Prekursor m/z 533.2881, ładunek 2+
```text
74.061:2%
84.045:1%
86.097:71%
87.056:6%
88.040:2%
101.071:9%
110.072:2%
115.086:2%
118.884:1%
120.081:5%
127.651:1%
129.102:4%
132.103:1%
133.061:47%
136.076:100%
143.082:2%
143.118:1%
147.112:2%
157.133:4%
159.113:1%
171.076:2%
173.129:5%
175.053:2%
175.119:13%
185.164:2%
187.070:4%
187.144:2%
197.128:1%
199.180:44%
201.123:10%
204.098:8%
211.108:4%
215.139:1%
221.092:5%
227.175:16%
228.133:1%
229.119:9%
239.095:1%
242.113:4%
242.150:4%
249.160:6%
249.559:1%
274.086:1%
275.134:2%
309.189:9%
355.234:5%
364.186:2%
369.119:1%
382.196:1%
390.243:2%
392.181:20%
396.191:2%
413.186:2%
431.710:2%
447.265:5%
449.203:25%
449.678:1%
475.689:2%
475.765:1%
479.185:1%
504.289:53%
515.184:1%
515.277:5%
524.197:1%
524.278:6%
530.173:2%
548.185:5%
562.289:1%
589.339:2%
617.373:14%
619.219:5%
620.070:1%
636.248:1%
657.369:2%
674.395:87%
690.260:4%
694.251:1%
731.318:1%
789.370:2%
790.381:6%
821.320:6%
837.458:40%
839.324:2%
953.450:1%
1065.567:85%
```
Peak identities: 147.112 y1 | 504.289 y4 | 617.373 y5 | 309.189 y5^2 | 674.395 y6 | 837.458 y7 | 229.119 b2 | 392.181 b3 | 449.203 b4 | 562.289 b5 | 129.102 y1-18 | 657.369 y6-17 | 211.108 b2-18 | 201.123 a2 | 364.186 a3 | 524.278 precursor-18^2 | 1065.567 precursor | 221.092 internal YG | 84.045 imm E-18 | 86.097 imm L/I | 87.056 imm N | 136.076 imm Y
Hits:
- EVYGLRNSK (confidence 0.95)
Modifications: none
Formula: C46H76N14O15
Protein's organism: Arabidopsis thaliana
Residues whose order the peaks leave open: E1-V2, R6-S8

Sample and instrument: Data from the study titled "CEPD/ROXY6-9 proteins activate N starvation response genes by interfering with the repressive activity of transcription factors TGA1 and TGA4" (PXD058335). Sampled organism(s): Arabidopsis thaliana. Recorded for this sample: strain: Col-0; material: root; treatment: biotin 150 µM, 1 h; extract: streptavidin pull-down of biotinylated proteins. The protease used was trypsin. Mass spectrometer used: Q Exactive HF. Where isotope peaks gave a fragment's charge, it was converted to its singly charged m/z.